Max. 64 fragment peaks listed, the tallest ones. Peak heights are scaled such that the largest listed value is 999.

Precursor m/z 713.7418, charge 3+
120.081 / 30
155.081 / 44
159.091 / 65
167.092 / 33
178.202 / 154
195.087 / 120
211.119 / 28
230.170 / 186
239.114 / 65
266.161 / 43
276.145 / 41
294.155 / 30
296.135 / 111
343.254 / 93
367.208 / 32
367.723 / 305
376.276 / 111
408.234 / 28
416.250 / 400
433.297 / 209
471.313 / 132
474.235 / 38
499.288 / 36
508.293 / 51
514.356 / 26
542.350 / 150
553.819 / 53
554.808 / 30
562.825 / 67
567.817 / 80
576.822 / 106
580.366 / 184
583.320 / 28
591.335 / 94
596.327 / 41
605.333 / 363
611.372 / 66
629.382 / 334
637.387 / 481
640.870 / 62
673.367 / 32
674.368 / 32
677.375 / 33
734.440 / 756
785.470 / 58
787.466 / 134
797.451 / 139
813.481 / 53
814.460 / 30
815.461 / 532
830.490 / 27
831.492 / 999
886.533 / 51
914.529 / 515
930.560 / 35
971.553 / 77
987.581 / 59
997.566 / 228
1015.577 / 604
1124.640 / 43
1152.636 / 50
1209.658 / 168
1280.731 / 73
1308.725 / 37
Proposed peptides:
#1 [TMT6plex]-LQASWVTHGVPPGFGK[TMT6plex] - 99%
PTMs: a TMT 6/10/11-plex tag on the N-terminus and a TMT 6/10/11-plex tag on K16 | Precursor error: -0.3 ppm | Matched intensity: 90% | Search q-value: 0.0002 | Source protein: Dimethylglycine dehydrogenase, mitochondrial (Dmgdh, Q9DBT9) | Protein positions: 313-328
Explained peaks: 376.276 y1, 433.297 y2, 580.366 y3, 637.387 y4, 734.440 y5, 367.723 y5++, 831.492 y6, 416.250 y6++, 930.560 y7, 987.581 y8, 1124.640 y9, 562.825 y9++, 343.254 b1, 471.313 b2, 542.350 b3, 629.382 b4, 815.461 b5, 914.529 b6, 1015.577 b7, 1152.636 b8, 576.822 b8++, 1209.658 b9, 605.333 b9++, 1308.725 b10, 814.460 y6-NH3, 611.372 b4-H2O, 797.451 b5-H2O, 997.566 b7-H2O, 567.817 b8-H2O++, 596.327 b9-H2O++, 514.356 a3, 787.466 a5, 886.533 a6, 1280.731 a10, 155.081 int(PG), 167.092 int(HG-CO), 195.087 int(HG), 211.119 int(TH-CO), 239.114 int(TH), 294.155 int(HGV), 296.135 int(THG), 474.235 int(SWVT), 120.081 immonium F, 159.091 immonium W, 230.170 cleaved tag

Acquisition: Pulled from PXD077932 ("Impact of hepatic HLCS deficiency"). Organism(s): Mus musculus. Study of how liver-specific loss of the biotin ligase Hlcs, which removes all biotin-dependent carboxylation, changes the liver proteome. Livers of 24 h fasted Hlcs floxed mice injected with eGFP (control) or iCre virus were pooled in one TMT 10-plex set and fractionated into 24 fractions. Sample conditions: run type: fraction series; material: liver; genotype: Hlcs floxed; time: 24 h fasted; tmt mix: eGFP-injected control and iCre-injected Hlcs liver knockout; fraction: 12. Digestion: trypsin. Precursors were fragmented using HCD; instrument: Orbitrap Fusion Lumos.